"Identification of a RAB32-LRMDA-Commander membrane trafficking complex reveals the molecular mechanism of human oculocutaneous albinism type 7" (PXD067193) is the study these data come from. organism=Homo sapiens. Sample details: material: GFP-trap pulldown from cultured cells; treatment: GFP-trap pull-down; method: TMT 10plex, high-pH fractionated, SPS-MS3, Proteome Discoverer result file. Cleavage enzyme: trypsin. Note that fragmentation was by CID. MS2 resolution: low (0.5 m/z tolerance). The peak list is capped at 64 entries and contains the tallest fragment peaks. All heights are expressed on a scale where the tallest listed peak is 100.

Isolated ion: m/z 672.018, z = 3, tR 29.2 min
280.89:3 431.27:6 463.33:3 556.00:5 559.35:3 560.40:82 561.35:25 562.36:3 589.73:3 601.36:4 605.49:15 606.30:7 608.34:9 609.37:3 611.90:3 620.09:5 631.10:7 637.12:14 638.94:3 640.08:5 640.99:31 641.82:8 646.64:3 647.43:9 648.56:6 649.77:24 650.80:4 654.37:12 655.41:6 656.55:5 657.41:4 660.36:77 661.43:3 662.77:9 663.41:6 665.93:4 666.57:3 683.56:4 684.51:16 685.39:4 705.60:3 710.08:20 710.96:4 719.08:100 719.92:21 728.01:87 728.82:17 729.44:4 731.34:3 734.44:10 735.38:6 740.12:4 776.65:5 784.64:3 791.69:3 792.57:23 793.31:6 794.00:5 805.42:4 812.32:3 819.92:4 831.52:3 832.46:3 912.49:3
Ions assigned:
| m/z | ion |
|---|---|
| 463.33 | y(2) |
| 560.40 | y(3) |
| 561.35 | y(3) iso1 |
| 605.49 | b(13)++ |
| 640.99 | b(14)++ |
| 647.43 | y(4) |
| 684.51 | b(15)++ |
| 719.08 | b(16)-H2O++ |
| 728.01 | b(16)++ |
| 734.44 | y(5) |
| 735.38 | y(5) iso1 |
| 805.42 | y(6) |
Top hit: GEAAAERPGEAAVASSPSK(+229.16) (favoured, 80%)